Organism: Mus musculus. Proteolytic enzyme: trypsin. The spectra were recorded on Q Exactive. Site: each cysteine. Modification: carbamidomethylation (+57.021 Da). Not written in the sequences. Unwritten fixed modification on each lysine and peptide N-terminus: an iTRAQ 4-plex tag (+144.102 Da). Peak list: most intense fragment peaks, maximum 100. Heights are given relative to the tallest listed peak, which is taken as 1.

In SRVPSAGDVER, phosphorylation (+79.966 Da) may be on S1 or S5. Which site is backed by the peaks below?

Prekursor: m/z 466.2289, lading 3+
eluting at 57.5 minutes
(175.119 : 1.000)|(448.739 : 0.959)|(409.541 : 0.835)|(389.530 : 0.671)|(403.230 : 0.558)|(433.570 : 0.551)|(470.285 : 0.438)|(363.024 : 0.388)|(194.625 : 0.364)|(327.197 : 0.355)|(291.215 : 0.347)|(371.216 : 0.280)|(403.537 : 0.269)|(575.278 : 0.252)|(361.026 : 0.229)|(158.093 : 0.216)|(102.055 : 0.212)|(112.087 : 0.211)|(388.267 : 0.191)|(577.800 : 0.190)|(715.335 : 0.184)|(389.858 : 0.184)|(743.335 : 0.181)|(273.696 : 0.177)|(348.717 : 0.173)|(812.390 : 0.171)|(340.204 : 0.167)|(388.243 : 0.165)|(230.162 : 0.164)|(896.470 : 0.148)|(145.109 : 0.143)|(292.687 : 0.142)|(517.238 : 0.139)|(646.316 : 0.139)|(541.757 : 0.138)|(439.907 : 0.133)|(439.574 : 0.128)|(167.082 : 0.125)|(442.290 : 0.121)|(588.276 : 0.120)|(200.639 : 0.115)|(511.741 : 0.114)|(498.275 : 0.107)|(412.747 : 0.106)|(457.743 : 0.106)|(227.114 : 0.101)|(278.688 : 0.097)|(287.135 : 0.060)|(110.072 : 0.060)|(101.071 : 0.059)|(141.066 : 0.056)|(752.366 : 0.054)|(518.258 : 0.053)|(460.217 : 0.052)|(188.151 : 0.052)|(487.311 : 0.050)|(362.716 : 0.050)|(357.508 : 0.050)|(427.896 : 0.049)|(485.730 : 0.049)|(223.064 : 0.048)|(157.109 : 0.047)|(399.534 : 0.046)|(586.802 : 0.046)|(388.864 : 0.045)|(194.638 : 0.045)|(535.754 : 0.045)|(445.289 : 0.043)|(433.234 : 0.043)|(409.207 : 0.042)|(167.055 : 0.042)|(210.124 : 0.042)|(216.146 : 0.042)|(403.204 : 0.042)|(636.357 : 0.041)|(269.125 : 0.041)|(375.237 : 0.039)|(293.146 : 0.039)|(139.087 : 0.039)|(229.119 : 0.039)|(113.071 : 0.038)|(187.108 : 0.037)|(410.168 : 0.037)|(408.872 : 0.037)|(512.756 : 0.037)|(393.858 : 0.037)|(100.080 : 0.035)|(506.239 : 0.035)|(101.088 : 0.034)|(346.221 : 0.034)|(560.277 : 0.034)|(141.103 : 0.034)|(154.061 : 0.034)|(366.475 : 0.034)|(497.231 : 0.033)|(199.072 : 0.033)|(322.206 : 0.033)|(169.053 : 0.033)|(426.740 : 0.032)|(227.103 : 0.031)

The site of modification is S5; the peptide is SRVPS[+79.9663]AGDVER. A fit to b2++ at 194.625, b4++ at 292.687 and b2 at 388.243 is obtained with S5 and not with S1.

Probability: 99%
Explained peaks:
mz,ion
175.119,y1
448.739,b8-H3PO4++
403.230,y3
433.570,precursor-H3PO4+++
470.285,b3-NH3
194.625,b2++
327.197,b5-H3PO4++
371.216,b2-NH3
575.278,y5
158.093,y1-NH3
102.055,Imm-E
112.087,Imm-R-NH3
715.335,y7-H3PO4
812.390,y8-H3PO4
388.243,b2
896.470,b8-H3PO4
145.109,cleaved tag
292.687,b4++
646.316,y6
498.275,b9-H3PO4++
287.135,y2-NH3
518.258,y4
487.311,b3
362.716,b6-H3PO4++
157.109,y1-H2O
229.119,int. VE